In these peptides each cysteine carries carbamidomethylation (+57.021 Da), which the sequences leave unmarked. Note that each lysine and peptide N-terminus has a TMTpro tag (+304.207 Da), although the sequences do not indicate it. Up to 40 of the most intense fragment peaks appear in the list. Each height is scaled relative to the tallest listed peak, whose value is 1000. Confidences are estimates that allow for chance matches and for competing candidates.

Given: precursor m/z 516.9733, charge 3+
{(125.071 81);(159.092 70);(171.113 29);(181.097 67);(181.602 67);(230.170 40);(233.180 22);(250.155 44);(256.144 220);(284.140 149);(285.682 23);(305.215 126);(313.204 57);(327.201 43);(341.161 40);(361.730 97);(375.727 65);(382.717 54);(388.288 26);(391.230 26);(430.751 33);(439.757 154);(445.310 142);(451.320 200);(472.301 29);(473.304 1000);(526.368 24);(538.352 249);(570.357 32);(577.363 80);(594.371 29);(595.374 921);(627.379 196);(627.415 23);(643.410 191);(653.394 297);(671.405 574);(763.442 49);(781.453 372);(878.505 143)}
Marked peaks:
451.320  y1 +K
538.352  y2 +S
595.374  y3 +G
781.453  y4 +W
391.230  y4^2
878.505  y5 +P
439.757  y5^2
473.304  b2 +PA
570.357  b3 +P
671.405  b4 +T
577.363  y3-18
763.442  y4-18
382.717  y4-17^2
430.751  y5-18^2
653.394  b4-18
445.310  a2
643.410  a4
256.144  internal-PW-28
284.140  internal-PW
341.161  internal-PWG
159.092  imm(W)
305.215  intact tag
Peptide: PAPTPWGSK
Match confidence: 99%
Error: +1.5 ppm
Share of listed intensity explained: 84%
Stretches of unproven order: P1-A2

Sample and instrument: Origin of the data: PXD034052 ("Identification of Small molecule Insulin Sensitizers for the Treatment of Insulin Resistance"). The sample comes from Mus musculus. Recorded for this sample: multiplex: pooled TMTpro-16plex channels of mixed experimental conditions. The digesting enzyme was trypsin. Acquired on Orbitrap Eclipse with HCD.